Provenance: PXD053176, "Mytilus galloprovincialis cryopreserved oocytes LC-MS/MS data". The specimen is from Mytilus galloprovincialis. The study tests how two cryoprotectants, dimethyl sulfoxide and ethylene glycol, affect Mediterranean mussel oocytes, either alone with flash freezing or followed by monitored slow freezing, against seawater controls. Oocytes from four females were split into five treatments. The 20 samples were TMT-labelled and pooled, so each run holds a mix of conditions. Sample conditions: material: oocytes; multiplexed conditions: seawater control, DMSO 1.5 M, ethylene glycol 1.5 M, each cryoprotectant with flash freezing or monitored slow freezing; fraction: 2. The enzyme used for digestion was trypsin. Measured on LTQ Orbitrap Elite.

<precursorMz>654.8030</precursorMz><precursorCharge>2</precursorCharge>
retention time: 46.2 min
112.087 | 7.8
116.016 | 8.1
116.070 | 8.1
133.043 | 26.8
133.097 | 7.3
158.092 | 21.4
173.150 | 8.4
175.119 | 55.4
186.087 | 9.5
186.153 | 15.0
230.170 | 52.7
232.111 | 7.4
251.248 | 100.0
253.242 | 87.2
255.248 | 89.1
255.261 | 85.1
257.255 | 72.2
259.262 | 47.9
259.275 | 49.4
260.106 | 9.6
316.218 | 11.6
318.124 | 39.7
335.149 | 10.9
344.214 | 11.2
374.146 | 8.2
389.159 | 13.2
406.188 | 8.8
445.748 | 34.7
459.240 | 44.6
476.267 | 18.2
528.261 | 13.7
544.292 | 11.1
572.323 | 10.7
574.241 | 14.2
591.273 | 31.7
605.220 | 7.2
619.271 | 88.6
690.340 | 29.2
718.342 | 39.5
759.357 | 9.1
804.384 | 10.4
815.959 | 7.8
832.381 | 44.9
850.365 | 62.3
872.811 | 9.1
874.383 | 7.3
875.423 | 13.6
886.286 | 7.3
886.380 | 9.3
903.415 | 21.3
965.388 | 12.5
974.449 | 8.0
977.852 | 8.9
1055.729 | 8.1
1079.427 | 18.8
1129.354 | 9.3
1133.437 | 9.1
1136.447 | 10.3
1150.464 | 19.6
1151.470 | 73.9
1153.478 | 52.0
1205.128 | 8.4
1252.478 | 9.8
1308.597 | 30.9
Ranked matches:
1) [TMT6plex]-NDC[Carbamidomethyl]VNAAC[Carbamidomethyl]R	99%
Mods: a TMT 6/10/11-plex tag on the N-terminus, carbamidomethylation on C3 and carbamidomethylation on C8
Elemental formula: C47[13C]4H86N17[15N]O18S2
Calculated monoisotopic mass: 1307.5913 Da
Bonds covered: 8 of 8
Order not fixed by the main ion series: none
Ion assignments: b3 (619.271), y7 (850.365), y1 (175.119), tag ion (230.170), b5 (832.381), b2 (459.240), y2-17 (318.124), b4 (718.342), y5 (591.273), prec (1308.597), y6 (690.340), Imm-C(cam) (133.043), y1-17 (158.092), b6 (903.415), y5-17 (574.241), a6 (875.423), y3-17 (389.159), y8 (965.388), a1 (316.218), b1 (344.214), y2 (335.149), a5 (804.384), y3 (406.188), internal C[Carbamidomethyl]VN (374.146), b7 (974.449), Imm-R-17 (112.087)